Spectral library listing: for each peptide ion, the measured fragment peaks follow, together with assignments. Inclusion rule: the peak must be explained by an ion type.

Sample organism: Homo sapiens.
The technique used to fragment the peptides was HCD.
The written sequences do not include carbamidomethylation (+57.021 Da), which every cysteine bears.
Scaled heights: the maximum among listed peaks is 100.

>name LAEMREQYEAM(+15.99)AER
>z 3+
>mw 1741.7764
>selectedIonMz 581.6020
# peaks
* 1150.517 / 3.5 [b9]
* 1142.482 / 1.5 [y9]
* 1078.484 / 4.0 [y9-64]
* 1021.472 / 5.2 [b8]
* 993.485 / 3.6 [a8]
* 885.376 / 5.8 [y7]
* 858.415 / 17.1 [b7]
* 830.423 / 4.3 [a7]
* 821.382 / 8.8 [y7-64]
* 815.354 / 64.4 [y13^2+]
* 806.847 / 7.8 [y13-17^2+]
* 806.348 / 4.3 [y13-18^2+]
* 783.355 / 96.8 [y13-64^2+]
* 779.836 / 68.8 [y12^2+]
* 771.330 / 14.5 [y12-17^2+]
* 770.832 / 14.0 [y12-18^2+]
* 747.836 / 100.0 [y12-64^2+]
* 722.315 / 12.0 [y6]
* 715.315 / 27.2 [y11^2+]
* 706.309 / 4.1 [y11-18^2+]
* 683.315 / 42.7 [y11-64^2+]
* 658.316 / 12.9 [y6-64]
* 649.796 / 5.1 [y10^2+]
* 617.796 / 5.1 [y10-64^2+]
* 593.271 / 21.2 [y5]
* 545.251 / 3.7 [internal-MREQ]
* 529.273 / 23.7 [y5-64]
* 522.235 / 7.0 [y4]
* 458.236 / 7.5 [y4-64]
* 417.196 / 1.8 [internal-EMR]
* 375.199 / 10.4 [y3]
* 358.173 / 1.7 [y3-17]
* 314.173 / 1.9 [b3]
* 304.162 / 2.0 [y2]
* 293.114 / 1.4 [internal-YE]
* 265.119 / 1.4 [internal-YE-28]
* 201.088 / 5.2 [internal-AE]
* 185.129 / 34.9 [b2]
* 175.119 / 27.3 [y1]
* 173.093 / 1.9 [internal-AE-28]
* 158.093 / 1.7 [y1-17]
* 157.134 / 53.1 [a2]
* 136.076 / 23.4 [Y immonium]
* 112.088 / 1.7 [R-17 immonium]
* 102.056 / 8.5 [E immonium]
* 101.071 / 3.0 [Q immonium]
Assignment confidence: very strong, 99%